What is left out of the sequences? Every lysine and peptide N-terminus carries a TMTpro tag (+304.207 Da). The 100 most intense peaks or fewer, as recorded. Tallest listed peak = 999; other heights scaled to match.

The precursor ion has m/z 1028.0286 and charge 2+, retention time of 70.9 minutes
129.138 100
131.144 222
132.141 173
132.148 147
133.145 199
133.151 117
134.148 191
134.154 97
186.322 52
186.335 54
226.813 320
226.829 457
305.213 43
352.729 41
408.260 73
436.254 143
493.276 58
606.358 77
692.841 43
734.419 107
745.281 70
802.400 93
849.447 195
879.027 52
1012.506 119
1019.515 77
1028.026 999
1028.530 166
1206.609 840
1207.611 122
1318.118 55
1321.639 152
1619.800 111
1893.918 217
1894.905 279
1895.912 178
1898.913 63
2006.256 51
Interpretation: MGLQN[Deamidated]YLQAQIREEG
Confidence: firm
Could also be: nothing close
Modified residues: deamidation on N5 | Theoretical neutral mass: 2054.0427 Da | Mass error: -0.0 ppm | Matched intensity: 71% | Bonds covered: 7 of 14
Ion assignments:
- 1028.03: precursor^2
- 1206.61: y10
- 131.14: reporter ion
- 133.15: reporter ion
- 849.45: b5
- 134.15: reporter ion
- 132.14: reporter ion
- 1028.53: precursor^2 isotope
- 1321.64: y11
- 132.15: reporter ion
- 436.25: b1
- 1207.61: y10 isotope
- 1012.51: b6
- 133.15: reporter ion
- 1619.80: y14
- 734.42: b4
- 129.14: reporter ion
- 134.15: reporter ion
- 802.40: y7
- 1019.52: precursor-17^2
- 606.36: b3
- 408.26: a1
- 493.28: b2
- 305.21: whole tag

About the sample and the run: Proteolytic enzyme: trypsin. Acquired on Orbitrap Fusion Lumos.